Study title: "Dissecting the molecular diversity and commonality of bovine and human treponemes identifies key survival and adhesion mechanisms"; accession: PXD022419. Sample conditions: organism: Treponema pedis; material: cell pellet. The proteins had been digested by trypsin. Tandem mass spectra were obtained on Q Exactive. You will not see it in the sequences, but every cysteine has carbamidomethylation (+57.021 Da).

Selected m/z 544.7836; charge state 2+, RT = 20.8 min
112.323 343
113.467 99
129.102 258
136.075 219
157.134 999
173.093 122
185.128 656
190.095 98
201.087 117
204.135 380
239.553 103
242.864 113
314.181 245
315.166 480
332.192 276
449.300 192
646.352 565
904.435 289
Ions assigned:
157.134,a2
185.128,b2
646.352,y6
315.166,y3-NH3
204.135,y2
904.435,y8
332.192,y3
129.102,y1-H2O
314.181,y3-H2O
173.093,AE-CO internal
201.087,AE internal
Possible identities:
* LAEESNIQGK, probability 90%
PTMs: none | Theoretical neutral mass: 1087.5510 Da | Precursor error: +1.6 ppm | Explained intensity: 79% | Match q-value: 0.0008 | Neutral mass: 1087.553 Da | Residues the ladder does not order: L1-A2, S5-I7, G9-K10